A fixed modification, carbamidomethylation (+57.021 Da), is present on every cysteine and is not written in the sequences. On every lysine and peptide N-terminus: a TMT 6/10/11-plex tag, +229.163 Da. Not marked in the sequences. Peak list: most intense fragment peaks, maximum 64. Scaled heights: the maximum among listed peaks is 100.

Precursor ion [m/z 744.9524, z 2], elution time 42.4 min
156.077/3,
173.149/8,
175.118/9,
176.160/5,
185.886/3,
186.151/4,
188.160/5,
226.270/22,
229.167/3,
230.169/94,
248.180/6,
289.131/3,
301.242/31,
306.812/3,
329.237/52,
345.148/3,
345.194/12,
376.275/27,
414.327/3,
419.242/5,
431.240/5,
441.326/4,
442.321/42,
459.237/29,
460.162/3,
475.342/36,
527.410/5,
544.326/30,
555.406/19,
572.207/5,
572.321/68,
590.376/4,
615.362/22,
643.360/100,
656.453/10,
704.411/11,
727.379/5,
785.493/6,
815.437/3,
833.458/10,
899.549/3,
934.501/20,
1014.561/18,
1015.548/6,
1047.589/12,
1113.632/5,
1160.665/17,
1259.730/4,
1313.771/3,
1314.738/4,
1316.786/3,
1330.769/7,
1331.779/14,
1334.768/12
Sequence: VLITENDVK
Chance of being right: 99%
Error: -4.2 ppm
Bond coverage: 8 of 8
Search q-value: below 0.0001
From protein: ATPase WRNIP1 (WRNIP1, Q96S55)
Neutral mass: 1487.890 Da
Peak labels:
156.077/3 "unknown",
173.149/8 "unknown",
175.118/9 "unknown",
176.160/5 "unknown",
185.886/3 "unknown",
186.151/4 "unknown",
188.160/5 "unknown",
226.270/22 "unknown",
229.167/3 "unknown",
230.169/94 "intact tag",
248.180/6 "unknown",
289.131/3 "unknown",
301.242/31 "a1",
306.812/3 "unknown",
329.237/52 "b1",
345.148/3 "unknown",
345.194/12 "unknown",
376.275/27 "y1",
414.327/3 "a2",
419.242/5 "unknown",
431.240/5 "unknown",
441.326/4 "unknown",
442.321/42 "b2",
459.237/29 "y6-NH3²⁺",
460.162/3 "unknown",
475.342/36 "y2",
527.410/5 "a3",
544.326/30 "unknown",
555.406/19 "b3",
572.207/5 "unknown",
572.321/68 "y8-NH3²⁺",
590.376/4 "y3",
615.362/22 "unknown",
643.360/100 "unknown",
656.453/10 "b4",
704.411/11 "y4",
727.379/5 "unknown",
785.493/6 "b5",
815.437/3 "y5-H2O",
833.458/10 "y5",
899.549/3 "unknown",
934.501/20 "y6",
1014.561/18 "b7",
1015.548/6 "unknown",
1047.589/12 "y7",
1113.632/5 "b8",
1160.665/17 "y8",
1259.730/4 "unknown",
1313.771/3 "unknown",
1314.738/4 "unknown",
1316.786/3 "unknown",
1330.769/7 "unknown",
1331.779/14 "unknown",
1334.768/12 "unknown"

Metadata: Organism: Homo sapiens. Cell pellets lysed in SDT buffer, FASP trypsin digestion, TMT 6-plex labelling, high-pH reverse-phase fractionation, nanoLC C18 separation, Orbitrap data-dependent top10 HCD acquisition in positive mode. Experimental condition: strain: SaOS-2; material: osteosarcoma cells; tmt mix: MST4 overexpression and empty vector control, three replicates each. Enzyme used for proteolysis: trypsin. Mass spectrometer Orbitrap Fusion, fragmentation HCD.